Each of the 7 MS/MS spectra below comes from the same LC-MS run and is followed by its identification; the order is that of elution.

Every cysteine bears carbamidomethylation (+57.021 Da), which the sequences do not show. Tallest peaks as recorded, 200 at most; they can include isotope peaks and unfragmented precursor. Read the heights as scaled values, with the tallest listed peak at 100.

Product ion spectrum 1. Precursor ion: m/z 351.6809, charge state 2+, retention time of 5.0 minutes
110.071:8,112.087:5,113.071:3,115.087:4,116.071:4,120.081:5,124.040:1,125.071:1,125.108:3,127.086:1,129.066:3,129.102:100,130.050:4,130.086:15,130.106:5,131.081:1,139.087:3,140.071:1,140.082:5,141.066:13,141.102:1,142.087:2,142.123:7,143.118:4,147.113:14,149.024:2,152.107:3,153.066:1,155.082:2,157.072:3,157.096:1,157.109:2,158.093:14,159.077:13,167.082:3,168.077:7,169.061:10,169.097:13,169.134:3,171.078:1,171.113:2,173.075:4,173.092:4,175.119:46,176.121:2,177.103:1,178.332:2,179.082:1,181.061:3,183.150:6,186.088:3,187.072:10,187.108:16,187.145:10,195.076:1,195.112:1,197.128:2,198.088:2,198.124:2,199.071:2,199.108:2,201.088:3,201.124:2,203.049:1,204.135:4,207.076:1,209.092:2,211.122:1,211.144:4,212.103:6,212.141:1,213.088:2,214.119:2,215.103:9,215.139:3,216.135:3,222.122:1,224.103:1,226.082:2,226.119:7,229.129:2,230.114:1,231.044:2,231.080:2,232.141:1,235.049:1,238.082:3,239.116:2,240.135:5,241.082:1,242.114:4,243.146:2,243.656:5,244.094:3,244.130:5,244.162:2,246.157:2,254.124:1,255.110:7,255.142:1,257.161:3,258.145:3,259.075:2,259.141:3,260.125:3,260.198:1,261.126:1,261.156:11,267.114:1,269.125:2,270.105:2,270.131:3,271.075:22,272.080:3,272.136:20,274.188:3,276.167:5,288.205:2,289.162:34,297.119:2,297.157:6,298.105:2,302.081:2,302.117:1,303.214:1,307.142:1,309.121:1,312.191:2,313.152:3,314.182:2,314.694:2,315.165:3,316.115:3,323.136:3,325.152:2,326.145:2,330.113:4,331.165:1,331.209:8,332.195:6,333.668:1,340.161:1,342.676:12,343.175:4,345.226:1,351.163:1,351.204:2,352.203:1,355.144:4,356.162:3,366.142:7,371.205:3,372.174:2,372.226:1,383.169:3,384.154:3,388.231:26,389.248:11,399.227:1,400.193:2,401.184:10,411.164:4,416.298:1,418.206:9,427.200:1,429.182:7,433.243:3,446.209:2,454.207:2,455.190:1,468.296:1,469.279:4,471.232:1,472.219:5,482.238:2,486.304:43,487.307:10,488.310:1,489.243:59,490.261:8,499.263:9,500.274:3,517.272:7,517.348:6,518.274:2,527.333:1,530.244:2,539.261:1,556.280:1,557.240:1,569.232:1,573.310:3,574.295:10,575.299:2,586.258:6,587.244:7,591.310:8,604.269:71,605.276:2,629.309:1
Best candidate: QGEGGVR
Confidence: near certain, 99%
Error: +2.3 ppm; Share of listed intensity explained: 17%; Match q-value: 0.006; From protein: Zinc finger CCHC domain-containing protein 3 (ZCCHC3, Q9NUD5); Neutral mass: 701.347 Da
Fragment assignments: imm. R-17 at 112.087, y1-18 at 157.109, a2 at 158.093, b2-18 at 168.077, b2-17 at 169.061, y1 at 175.119, y1 13C at 176.121, b2 at 186.088, y2-17 at 257.161, y5^2+ at 259.141, y2 at 274.188, b3-18 at 297.119, b3-17 at 298.105, y3-17 at 314.182, y3 at 331.209, p-18^2+ at 342.676, p-18^2+ 13C at 343.175, y4-17 at 371.205, y4 at 388.231, b5-18 at 411.164, y5-18 at 499.263, y5 at 517.272, y5 13C at 518.274, y6-18 at 556.280, y6 at 574.295, y6 13C at 575.299

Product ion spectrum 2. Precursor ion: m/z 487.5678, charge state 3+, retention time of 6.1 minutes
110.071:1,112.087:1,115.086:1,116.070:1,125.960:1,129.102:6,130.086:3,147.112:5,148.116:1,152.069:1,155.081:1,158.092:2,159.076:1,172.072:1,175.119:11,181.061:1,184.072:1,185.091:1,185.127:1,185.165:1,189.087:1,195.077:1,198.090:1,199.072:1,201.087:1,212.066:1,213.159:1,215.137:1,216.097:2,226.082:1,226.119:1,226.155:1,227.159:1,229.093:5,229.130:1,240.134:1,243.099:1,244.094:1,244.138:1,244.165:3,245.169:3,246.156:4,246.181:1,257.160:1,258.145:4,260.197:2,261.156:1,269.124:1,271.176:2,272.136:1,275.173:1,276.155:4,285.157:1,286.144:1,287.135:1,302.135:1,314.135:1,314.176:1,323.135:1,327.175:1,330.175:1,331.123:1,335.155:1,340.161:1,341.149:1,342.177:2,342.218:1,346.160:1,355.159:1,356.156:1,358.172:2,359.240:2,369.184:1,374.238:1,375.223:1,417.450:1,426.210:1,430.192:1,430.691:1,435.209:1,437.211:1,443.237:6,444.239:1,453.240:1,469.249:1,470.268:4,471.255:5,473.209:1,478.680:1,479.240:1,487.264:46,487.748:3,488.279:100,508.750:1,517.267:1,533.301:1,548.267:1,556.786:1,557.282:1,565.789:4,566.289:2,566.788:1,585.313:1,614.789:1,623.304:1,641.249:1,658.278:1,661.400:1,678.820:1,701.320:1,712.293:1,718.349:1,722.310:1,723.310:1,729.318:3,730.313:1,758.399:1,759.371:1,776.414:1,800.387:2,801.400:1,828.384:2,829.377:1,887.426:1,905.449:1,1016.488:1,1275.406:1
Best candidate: SQDPQEDKKEEK
Confidence: near certain, 99%
Error: +1.7 ppm; Share of listed intensity explained: 14%; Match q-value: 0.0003; From protein: Protein NOXP20 (FAM114A1, Q8IWE2); Neutral mass: 1459.682 Da
Fragment assignments: y1-18 at 129.102, y1-17 at 130.086, y1 at 147.112, y1 13C at 148.116, b2-18 at 198.090, b2-17 at 199.072, b2 at 216.097, y2-18 at 258.145, y2 at 276.155, b3 at 331.123, int(QDP) at 341.149, int(PQE) at 355.159, y7^2+ at 453.240, y8-17^2+ at 508.750, y8^2+ at 517.267, y4 at 533.301, y9-18^2+ at 556.786, y9-17^2+ at 557.282, y9^2+ at 565.789, y9^2+ 13C at 566.289, y9^2+ 13C2 at 566.788, y10-17^2+ at 614.789, y10^2+ at 623.304, y5 at 661.400, y11-17^2+ at 678.820, y6-18 at 758.399, y6 at 776.414, y7 at 905.449, y8-17 at 1016.488

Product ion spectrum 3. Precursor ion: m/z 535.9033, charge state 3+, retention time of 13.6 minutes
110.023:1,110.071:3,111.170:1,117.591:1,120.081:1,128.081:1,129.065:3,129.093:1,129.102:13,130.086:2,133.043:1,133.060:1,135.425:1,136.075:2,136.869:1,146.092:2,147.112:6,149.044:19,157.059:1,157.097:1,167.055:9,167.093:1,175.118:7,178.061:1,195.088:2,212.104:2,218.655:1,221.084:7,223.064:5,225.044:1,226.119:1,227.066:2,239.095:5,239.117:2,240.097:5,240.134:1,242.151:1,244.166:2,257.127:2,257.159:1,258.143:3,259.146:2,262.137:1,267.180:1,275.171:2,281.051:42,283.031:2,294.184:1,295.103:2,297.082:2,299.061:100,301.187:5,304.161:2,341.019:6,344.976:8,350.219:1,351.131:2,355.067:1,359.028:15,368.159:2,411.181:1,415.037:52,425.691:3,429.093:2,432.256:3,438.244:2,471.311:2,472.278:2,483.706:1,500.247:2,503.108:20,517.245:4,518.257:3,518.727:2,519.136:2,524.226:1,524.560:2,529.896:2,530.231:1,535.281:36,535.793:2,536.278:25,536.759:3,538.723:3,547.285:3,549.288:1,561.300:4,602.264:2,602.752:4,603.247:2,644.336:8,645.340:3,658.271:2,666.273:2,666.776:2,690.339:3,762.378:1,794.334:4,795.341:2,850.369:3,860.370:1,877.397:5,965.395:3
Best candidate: QQQQQDCEEKER
Confidence: very likely, 90%
Error: +2.0 ppm; Share of listed intensity explained: 9%; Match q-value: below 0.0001; From protein: Rab GTPase-binding effector protein 2 (RABEP2, Q9H5N1); Neutral mass: 1604.688 Da
Fragment assignments: imm. C(cam) at 133.043, y1 at 175.118, b2-18 at 239.117, b2-17 at 240.097, b2 at 257.127, y2 at 304.161, b3-17 at 368.159, y6^2+ at 425.691, y3 at 432.256, p-18^3+ at 529.896, p-18^3+ 13C at 530.231, y8-17^2+ at 538.723, y4 at 561.300, y9-18^2+ at 602.264, y9-17^2+ at 602.752, y5 at 690.339, y6 at 850.369, y7 at 965.395

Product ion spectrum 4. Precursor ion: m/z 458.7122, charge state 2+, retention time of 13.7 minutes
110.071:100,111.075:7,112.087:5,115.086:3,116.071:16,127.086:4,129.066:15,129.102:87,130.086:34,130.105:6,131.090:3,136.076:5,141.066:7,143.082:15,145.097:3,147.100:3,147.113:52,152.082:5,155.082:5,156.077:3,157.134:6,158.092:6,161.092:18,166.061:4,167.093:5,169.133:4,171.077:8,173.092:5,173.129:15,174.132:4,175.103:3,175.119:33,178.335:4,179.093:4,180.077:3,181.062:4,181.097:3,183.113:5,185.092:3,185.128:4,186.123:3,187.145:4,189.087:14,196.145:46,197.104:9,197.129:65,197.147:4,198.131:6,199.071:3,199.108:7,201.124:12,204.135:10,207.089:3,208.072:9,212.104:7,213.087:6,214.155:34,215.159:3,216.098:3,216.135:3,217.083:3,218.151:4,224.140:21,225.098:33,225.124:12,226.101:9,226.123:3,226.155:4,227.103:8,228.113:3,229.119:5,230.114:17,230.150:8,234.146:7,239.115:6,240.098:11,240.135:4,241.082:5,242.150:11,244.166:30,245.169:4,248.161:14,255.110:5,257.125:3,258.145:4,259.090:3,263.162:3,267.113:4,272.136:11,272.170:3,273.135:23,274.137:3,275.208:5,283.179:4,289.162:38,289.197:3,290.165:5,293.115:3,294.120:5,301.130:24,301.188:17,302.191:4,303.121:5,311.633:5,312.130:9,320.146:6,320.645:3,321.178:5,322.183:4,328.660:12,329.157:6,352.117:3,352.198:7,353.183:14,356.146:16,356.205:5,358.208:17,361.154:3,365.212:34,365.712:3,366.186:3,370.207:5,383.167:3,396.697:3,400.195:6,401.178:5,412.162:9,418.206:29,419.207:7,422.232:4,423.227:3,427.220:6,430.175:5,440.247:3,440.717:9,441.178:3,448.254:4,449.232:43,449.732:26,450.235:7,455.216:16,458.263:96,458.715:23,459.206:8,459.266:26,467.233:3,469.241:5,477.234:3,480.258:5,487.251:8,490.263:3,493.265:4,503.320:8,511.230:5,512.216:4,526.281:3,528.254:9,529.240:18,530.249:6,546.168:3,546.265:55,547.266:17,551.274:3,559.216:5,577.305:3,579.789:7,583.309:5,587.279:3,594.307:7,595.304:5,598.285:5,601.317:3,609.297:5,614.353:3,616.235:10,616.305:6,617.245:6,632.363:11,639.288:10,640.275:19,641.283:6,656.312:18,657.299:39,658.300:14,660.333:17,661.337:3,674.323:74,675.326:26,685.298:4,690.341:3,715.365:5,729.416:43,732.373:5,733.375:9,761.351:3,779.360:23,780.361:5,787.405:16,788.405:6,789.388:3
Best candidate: (ac)-NCLEGPGK
Confidence: very likely, 90%
Error: -2.4 ppm; Share of listed intensity explained: 14%; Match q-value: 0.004; From protein: Protein PAT1 homolog 2 (PATL2, C9JE40); Neutral mass: 915.410 Da
Fragment assignments: a1 at 129.066, y1-18 at 129.102, y1-17 at 130.086, y1-18 13C at 130.105, y1-17 13C at 131.090, y1 at 147.113, y2-18 at 186.123, y2 at 204.135, y3 at 301.188, y3 13C at 302.191, y4 at 358.208, b3-18 at 412.162, b3 at 430.175, p^2+ at 458.715, y5-18 at 469.241, y5 at 487.251, b4 at 559.216, y6-17 at 583.309, b5 at 616.235
Likely also present: QLQQENR/2 at m/z 458.24, with y1 at 175.119, b2 at 242.150, y2 at 289.162, b3 at 370.207, y3 at 418.206, y4 at 546.265, y5 at 674.323, y6 at 787.405

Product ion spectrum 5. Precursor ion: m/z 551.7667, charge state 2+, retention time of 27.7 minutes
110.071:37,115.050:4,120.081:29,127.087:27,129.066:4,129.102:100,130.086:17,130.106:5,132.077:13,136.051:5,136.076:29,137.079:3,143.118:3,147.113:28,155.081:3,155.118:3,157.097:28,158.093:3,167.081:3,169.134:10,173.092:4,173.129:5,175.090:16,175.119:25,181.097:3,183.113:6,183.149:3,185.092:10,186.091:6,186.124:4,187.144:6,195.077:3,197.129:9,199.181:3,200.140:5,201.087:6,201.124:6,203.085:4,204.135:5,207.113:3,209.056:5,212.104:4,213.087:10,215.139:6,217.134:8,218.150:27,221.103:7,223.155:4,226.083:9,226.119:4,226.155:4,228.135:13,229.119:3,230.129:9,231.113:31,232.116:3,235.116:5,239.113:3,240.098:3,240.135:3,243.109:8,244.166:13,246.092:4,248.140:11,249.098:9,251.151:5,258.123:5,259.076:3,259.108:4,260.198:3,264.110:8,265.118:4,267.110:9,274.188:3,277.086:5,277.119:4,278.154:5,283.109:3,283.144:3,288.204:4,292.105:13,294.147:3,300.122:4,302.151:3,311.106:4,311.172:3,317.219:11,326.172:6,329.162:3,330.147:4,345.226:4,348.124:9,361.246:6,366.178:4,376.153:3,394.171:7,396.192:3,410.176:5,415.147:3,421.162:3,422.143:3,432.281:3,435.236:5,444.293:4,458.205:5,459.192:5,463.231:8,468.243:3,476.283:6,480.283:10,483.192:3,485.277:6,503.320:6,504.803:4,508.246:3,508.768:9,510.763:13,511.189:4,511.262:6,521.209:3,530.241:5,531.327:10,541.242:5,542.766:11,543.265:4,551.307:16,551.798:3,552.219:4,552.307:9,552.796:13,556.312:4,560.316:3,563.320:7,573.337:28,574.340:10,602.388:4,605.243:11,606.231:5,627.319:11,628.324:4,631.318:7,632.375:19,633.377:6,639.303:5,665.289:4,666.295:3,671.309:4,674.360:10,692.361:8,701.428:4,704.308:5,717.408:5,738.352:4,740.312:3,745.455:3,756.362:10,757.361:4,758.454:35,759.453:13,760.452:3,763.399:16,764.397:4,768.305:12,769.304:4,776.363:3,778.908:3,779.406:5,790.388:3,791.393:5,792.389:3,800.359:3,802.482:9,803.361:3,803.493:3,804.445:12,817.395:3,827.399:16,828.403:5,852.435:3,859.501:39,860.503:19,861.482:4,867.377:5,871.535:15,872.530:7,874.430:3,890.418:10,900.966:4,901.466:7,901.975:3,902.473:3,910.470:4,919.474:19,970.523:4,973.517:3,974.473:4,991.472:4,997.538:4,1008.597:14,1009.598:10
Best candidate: QFAEM(ox)YVAK
Confidence: near certain, 99%
Error: +2.1 ppm; Share of listed intensity explained: 29%; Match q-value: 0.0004; From protein: Elongation factor 2 (EEF2, P13639); Neutral mass: 1101.519 Da
Fragment assignments: imm. F at 120.081, y1-18 at 129.102, y1-17 at 130.086, y1-18 13C at 130.106, imm. Y at 136.076, imm. Y 13C at 137.079, y1 at 147.113, y2-18 at 200.140, y2-17 at 201.124, y2 at 218.150, a2 at 248.140, b2-18 at 258.123, b2-17 at 259.108, y3 at 317.219, b3-18 at 329.162, b3-17 at 330.147, int(AEM(ox)) at 348.124, int(M(ox)YV) at 410.176, b4-18 at 458.205, b4-17 at 459.192, y4 at 480.283, int(AEM(ox)Y) at 511.189, p-18^2+ at 542.766, p-18^2+ 13C at 543.265, y5-64 at 563.320, b5-18 at 605.243, y5 at 627.319, y5 13C at 628.324, y6-64 at 692.361, y6-18 at 738.352, y6 at 756.362, y6 13C at 757.361, y7-64 at 763.399, y7-64 13C at 764.397, b6-18 at 768.305, b6-18 13C at 769.304, y7 at 827.399, y7 13C at 828.403, b7-18 at 867.377, y8-64 at 910.470, y8 at 974.473

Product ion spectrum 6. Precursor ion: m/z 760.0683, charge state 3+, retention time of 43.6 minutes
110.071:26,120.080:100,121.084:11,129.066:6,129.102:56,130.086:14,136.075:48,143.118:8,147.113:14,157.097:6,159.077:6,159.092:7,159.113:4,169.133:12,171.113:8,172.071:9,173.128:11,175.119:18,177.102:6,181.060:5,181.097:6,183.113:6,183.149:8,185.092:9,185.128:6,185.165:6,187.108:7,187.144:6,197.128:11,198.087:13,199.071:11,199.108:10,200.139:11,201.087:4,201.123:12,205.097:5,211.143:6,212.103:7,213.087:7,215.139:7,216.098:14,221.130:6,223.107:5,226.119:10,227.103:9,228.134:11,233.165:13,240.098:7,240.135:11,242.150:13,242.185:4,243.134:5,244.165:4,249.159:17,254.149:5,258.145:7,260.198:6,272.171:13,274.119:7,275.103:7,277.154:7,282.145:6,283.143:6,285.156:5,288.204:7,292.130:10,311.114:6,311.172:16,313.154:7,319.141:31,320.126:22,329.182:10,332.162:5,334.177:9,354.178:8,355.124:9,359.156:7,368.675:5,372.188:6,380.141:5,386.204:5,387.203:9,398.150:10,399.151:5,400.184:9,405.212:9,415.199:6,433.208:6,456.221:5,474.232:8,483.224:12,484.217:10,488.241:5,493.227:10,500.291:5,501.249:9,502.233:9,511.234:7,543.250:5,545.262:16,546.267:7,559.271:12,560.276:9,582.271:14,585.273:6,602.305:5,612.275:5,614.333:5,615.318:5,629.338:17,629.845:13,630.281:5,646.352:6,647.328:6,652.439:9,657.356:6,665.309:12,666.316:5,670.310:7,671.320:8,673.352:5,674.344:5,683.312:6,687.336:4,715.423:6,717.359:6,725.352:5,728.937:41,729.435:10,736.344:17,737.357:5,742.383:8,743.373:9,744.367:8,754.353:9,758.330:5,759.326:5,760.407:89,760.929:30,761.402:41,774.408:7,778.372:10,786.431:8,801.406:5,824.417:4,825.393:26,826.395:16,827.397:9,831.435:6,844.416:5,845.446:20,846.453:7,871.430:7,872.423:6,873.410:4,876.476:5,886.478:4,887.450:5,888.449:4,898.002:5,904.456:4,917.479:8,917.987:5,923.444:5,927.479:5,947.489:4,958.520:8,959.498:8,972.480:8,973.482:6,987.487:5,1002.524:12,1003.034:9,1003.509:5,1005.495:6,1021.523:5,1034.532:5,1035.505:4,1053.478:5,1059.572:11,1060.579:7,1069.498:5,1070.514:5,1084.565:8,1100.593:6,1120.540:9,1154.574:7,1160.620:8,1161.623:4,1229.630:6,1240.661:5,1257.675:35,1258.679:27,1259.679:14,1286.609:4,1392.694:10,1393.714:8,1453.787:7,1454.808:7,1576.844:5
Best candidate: (ac)-MHSLATAAPVPTTLAQVDREK
Confidence: near certain, 99%
Error: +1.9 ppm; Share of listed intensity explained: 25%; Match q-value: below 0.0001; From protein: CCR4-NOT transcription complex subunit 9 (CNOT9, Q92600); Neutral mass: 2277.183 Da
Fragment assignments: imm. H at 110.071, y1-18 at 129.102, y1-17 at 130.086, y1 at 147.113, int(AAP) at 240.135, y2-18 at 258.145, b2 at 311.114, b7-18^2+ at 368.675, b3-18 at 380.141, b3 at 398.150, b3 13C at 399.151, b4-18 at 493.227, b4 at 511.234, b5 at 582.271, y11^2+ at 629.338, y11^2+ 13C at 629.845, y5 at 646.352, b6-18 at 665.309, b6-18 13C at 666.316, b6 at 683.312, b7-18 at 736.344, b7 at 754.353, y6 at 774.408, b8 at 825.393, b8 13C at 826.395, b8 13C2 at 827.397, y7 at 845.446, y7 13C at 846.453, y8 at 958.520, b10-18 at 1003.509, b10 at 1021.523, y9 at 1059.572, y9 13C at 1060.579, y10 at 1160.620, y10 13C at 1161.623, y11-17 at 1240.661, y11 at 1257.675, y11 13C at 1258.679, y11 13C2 at 1259.679, y13 at 1453.787

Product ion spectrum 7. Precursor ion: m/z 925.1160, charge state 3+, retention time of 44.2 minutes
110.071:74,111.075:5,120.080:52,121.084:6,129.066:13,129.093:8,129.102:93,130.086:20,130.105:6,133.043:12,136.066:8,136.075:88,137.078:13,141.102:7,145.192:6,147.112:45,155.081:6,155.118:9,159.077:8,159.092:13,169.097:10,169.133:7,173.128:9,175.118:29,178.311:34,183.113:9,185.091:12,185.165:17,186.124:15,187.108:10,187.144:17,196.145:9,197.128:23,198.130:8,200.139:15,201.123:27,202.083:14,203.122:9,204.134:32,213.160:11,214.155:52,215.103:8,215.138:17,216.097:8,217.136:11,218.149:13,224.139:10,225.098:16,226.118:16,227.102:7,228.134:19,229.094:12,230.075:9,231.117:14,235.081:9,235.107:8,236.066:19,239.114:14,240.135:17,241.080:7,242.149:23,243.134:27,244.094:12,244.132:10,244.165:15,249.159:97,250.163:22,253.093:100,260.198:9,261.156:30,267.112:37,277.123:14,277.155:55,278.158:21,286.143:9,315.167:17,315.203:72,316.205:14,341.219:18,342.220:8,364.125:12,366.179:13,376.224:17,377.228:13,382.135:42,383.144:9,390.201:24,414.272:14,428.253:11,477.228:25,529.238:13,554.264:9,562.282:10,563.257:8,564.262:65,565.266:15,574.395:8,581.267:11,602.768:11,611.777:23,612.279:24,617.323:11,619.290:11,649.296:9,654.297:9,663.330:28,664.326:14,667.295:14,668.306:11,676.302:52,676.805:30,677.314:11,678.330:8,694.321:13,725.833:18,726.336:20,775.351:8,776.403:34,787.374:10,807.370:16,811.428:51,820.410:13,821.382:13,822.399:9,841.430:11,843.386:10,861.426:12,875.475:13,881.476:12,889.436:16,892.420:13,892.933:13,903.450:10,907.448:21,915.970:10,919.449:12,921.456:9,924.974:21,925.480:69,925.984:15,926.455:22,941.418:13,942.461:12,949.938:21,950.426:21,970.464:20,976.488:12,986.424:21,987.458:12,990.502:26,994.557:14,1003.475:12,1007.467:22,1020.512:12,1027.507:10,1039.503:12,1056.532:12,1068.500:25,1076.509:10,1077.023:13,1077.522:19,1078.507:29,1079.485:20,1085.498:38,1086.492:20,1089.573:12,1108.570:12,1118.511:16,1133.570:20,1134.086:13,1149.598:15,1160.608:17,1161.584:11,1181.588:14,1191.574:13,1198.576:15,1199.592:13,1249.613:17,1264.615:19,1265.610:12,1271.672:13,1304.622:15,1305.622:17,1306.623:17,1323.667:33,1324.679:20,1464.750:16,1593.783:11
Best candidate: DHEKAEFEVHEVYAVDVLVSSGEGK
Confidence: near certain, 99%
Error: +0.7 ppm; Share of listed intensity explained: 40%; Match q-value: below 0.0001; From protein: Proliferation-associated protein 2G4 (PA2G4, Q9UQ80); Neutral mass: 2772.326 Da
Fragment assignments: imm. H at 110.071, imm. H 13C at 111.075, imm. F at 120.080, imm. F 13C at 121.084, y1-18 at 129.102, y1-17 at 130.086, y1-18 13C at 130.105, imm. Y at 136.075, imm. Y 13C at 137.078, y1 at 147.112, int(VL-28) at 185.165, y2-18 at 186.124, y2-17 at 187.108, int(KA) at 200.139, y2 at 204.134, int(VL) at 213.160, int(VD) at 215.103, a2 at 225.098, b2-18 at 235.081, int(YA) at 235.107, y5^2+ at 239.114, int(GEG) at 244.094, b2 at 253.093, y3-18 at 315.167, b3-18 at 364.125, int(EVH) at 366.179, b3 at 382.135, y4 at 390.201, y5 at 477.228, int(HEVY) at 529.238, b5-18 at 563.257, y6 at 564.262, y6 13C at 565.266, b5 at 581.267, b10-18^2+ at 602.768, b10^2+ at 611.777, b10^2+ 13C at 612.279, y7 at 663.330, b11-18^2+ at 667.295, b11^2+ at 676.302, b11^2+ 13C at 676.805, b12^2+ at 725.833, b12^2+ 13C at 726.336, y8 at 776.403, b13^2+ at 807.370, y9 at 875.475, b15^2+ at 892.420, p-17^3+ at 919.449, b16-17^2+ at 941.418, b16^2+ at 949.938, b8 at 986.424, y10 at 990.502, b9 at 1085.498, y11 at 1089.573, y12 at 1160.608, b24-17^2+ at 1305.622, y13 at 1323.667, y13 13C at 1324.679

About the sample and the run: Sample origin: Homo sapiens. Conditions of this sample: strain: HEK293T; material: cells; genotype: overexpression of Flag-tagged Amuc_2172; treatment: bait: Flag-Amuc_2172; extract: anti-Flag immunoprecipitation. The sample was digested using trypsin. How were the spectra acquired? On Orbitrap Fusion Lumos, using HCD.